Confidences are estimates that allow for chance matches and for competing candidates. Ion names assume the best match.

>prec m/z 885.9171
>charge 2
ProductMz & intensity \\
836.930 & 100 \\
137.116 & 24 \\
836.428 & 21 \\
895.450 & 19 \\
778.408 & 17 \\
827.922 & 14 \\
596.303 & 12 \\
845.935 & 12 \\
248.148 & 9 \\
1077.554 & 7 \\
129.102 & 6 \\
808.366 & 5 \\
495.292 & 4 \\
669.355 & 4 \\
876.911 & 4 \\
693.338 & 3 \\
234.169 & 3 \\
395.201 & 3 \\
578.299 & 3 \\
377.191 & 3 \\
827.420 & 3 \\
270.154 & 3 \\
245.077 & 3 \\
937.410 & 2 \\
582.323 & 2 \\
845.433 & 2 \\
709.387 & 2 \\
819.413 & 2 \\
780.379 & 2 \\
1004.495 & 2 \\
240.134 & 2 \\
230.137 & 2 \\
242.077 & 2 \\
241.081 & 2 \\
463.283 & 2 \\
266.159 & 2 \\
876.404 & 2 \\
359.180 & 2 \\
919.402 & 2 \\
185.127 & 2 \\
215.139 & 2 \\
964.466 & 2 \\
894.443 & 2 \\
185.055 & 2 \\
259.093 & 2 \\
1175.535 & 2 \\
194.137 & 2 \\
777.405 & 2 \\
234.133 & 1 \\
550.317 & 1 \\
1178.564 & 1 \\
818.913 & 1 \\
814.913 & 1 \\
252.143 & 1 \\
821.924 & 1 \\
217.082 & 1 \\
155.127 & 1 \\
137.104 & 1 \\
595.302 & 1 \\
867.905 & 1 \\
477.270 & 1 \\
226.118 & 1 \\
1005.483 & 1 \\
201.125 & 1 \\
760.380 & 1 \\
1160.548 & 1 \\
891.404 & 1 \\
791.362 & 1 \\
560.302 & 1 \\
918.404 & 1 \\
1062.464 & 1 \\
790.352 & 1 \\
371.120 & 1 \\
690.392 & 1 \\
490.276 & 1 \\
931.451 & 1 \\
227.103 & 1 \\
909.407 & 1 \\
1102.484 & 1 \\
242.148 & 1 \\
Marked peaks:
185.127 → y1 +R[+10.0083]
242.148 → y2 +G
495.292 → y5 +PGV
582.323 → y6 +S
669.355 → y7 +S
895.450 → y9 +PE
1175.535 → y11 +IS[+79.9663]
596.303 → b5
709.387 → b6 +I
1102.484 → b9 +S[+79.9663]PE
964.466 → y10-H3PO4
1077.554 → y11-H3PO4
778.408 → b7-H3PO4
1004.495 → b9-H3PO4
1178.564 → b11-H3PO4
836.930 → precursor-H3PO4^2+
876.911 → precursor-H2O^2+
201.125 → int(VT)
217.082 → int(ES)
227.103 → int(PE)
1005.483 → b9-H3PO4 isotope
Assignment: R[+10.0083]VTNDIS[+79.9663]PESSPGVGR[+10.0083]
Confidence in the match: very high, 99%
Other candidates: none close
Mods: a heavy SILAC label on R1, phosphorylation on S7 and a heavy SILAC label on R16 | Theoretical neutral mass: 1769.8212 Da | Mass error: -0.9 ppm | Share of listed intensity explained: 51% | Backbone bonds with an ion: 8 of 15 | Taxon: Homo sapiens | Measured neutral mass: 1769.820 Da

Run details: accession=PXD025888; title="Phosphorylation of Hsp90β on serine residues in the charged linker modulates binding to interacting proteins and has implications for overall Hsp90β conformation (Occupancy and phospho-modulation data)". Material from Homo sapiens was analysed. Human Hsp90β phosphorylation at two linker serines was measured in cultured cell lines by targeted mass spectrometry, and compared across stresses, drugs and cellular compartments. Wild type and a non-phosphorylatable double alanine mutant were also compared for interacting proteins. Which instrument? Orbitrap Fusion.